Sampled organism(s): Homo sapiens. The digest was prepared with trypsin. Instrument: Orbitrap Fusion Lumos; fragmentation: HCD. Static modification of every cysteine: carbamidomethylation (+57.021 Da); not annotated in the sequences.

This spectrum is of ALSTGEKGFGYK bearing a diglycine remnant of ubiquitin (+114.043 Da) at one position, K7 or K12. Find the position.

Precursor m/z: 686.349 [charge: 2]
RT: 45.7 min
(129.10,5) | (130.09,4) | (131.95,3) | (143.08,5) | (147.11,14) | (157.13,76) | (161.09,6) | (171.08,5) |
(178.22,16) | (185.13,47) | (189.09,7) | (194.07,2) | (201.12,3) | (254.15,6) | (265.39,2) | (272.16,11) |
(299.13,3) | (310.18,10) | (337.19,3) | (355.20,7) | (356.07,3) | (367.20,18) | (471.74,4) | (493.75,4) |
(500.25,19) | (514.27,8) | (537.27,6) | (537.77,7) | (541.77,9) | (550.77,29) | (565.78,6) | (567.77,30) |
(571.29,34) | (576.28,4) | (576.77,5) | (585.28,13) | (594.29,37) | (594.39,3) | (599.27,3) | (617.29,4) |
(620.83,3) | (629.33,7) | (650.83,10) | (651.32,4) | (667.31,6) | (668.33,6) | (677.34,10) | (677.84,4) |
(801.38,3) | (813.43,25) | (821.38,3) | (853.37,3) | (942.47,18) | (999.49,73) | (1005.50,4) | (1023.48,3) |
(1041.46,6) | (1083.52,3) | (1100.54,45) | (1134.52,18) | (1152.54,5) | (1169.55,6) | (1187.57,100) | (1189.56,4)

It sits on K7: ALSTGEK(gg)GFGYK. K7 accounts for y1 at 147.11, y3 at 367.20 and y5 at 571.29, which K12 cannot do.

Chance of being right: 99%
Annotated peaks: 147.11 -> y1; 310.18 -> y2; 367.20 -> y3; 514.27 -> y4; 571.29 -> y5; 813.43 -> y6; 942.47 -> y7; 471.74 -> y7(2+); 999.49 -> y8; 500.25 -> y8(2+); 1100.54 -> y9; 550.77 -> y9(2+); 1187.57 -> y10; 594.29 -> y10(2+); 650.83 -> y11(2+); 185.13 -> b2; 272.16 -> b3; 1005.50 -> b9; 129.10 -> y1-H2O; 130.09 -> y1-NH3; 1083.52 -> y9-NH3; 541.77 -> y9-H2O(2+); 1169.55 -> y10-H2O; 585.28 -> y10-H2O(2+); 254.15 -> b3-H2O; 355.20 -> b4-H2O; 157.13 -> a2; 677.34 -> p-H2O(2+); 677.84 -> p-NH3(2+); 161.09 -> internal-ST-CO; 171.08 -> internal-ST-H2O; 189.09 -> internal-ST; 576.28 -> internal-EK(gg)GF